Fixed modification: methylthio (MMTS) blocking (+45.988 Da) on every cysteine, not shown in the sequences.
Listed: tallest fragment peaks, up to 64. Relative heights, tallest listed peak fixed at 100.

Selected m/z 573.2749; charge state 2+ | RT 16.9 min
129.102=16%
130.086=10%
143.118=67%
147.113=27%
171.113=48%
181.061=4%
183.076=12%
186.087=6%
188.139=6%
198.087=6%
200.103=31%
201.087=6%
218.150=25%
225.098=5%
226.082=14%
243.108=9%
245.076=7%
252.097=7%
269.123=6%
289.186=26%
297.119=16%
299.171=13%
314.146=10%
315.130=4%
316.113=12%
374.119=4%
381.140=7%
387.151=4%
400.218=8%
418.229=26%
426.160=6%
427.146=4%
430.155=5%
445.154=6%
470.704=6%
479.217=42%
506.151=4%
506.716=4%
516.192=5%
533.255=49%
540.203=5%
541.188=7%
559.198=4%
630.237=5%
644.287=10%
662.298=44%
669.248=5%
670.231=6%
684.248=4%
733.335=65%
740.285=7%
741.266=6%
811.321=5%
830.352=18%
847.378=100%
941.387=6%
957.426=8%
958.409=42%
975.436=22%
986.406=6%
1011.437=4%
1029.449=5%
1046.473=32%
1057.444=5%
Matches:
- VAQNAEDEAAK [near certain]
Modified residues: none
Molecular formula: C46H76N14O20
Calculated mass: 1144.5360 Da
Intensity explained: 84%
Cleavages seen: 10 of 10
Measured neutral mass: 1144.535 Da
Residues the ladder does not order: none
Ions assigned: 847.378 = y8+, 143.118 = a2+, 733.335 = y7+, 533.255 = y5+, 171.113 = b2+, 662.298 = y6+, 479.217 = y9-H2O++, 958.409 = y9-NH3+, 1046.473 = y10+, 200.103 = internal AQ, 147.113 = y1+, 289.186 = y3+, 418.229 = y4+, 218.150 = y2+, 975.436 = y9+, 830.352 = y8-NH3+, 297.119 = internal NAE-H2O, 129.102 = y1-H2O+, 299.171 = b3+, 183.076 = internal AE-H2O, 316.113 = internal AED, 130.086 = y1-NH3+, 644.287 = y6-H2O+, 314.146 = internal AQN, 243.108 = internal QN, 400.218 = y4-H2O+, 957.426 = y9-H2O+, 245.076 = internal ED, 445.154 = internal AEDE, 201.087 = internal AE, 186.087 = internal NA, 430.155 = internal NAED, 1029.449 = y10-NH3+, 374.119 = internal EDE, 387.151 = internal DEAA, 315.130 = internal NAE

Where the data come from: The material is from Marchantia polymorpha. Enzyme: trypsin. Fragmentation was carried out by HCD, with Orbitrap Exploris 480 as the instrument.